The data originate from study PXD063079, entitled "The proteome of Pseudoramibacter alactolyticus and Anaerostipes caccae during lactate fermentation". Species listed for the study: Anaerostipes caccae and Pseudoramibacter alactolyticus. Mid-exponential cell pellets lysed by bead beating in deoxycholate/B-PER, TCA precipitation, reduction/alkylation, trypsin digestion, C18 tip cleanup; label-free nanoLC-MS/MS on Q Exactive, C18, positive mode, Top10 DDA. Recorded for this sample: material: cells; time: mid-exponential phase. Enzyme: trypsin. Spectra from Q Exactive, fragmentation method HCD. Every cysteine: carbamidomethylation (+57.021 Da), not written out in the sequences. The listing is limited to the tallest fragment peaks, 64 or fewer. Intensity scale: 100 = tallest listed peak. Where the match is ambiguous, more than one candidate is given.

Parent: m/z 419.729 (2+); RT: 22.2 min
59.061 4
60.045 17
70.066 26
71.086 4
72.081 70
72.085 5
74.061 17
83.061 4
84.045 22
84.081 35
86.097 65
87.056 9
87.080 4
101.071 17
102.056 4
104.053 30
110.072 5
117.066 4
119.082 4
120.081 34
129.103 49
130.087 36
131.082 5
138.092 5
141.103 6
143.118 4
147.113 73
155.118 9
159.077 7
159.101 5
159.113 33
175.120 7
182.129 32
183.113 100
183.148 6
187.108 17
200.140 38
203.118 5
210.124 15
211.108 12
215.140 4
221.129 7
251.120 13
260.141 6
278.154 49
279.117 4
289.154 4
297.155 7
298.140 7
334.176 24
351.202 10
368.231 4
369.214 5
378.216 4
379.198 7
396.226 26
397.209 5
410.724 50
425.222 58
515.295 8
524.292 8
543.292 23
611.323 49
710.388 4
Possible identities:
  QVSVFMK	99%
Elemental formula: C38H63N9O10S
Explained intensity: 68%
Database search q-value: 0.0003
From protein: Glycolate oxidase, subunit GlcD (ANACAC_01345, B0MCQ3)
Location: 408-414
Organism: Anaerostipes caccae
Fragment annotation:
60.045: imm(S)
72.081: imm(V)
84.045: imm(Q-NH3)
84.081: imm(K-NH3)
101.071: a1
104.053: imm(M)
120.081: imm(F)
129.103: y1-H2O
130.087: y1-NH3
147.113: y1
159.113: internal VS-CO
187.108: internal VS
200.140: a2
210.124: b2-H2O
211.108: b2-NH3
251.120: internal FM-CO
260.141: y2-H2O
278.154: y2
279.117: internal FM
297.155: b3-H2O
298.140: b3-NH3
334.176: internal SVF
396.226: b4-H2O
397.209: b4-NH3
410.724: parent-H2O^2
425.222: y3
524.292: y4
543.292: b5-H2O
611.323: y5
710.388: y6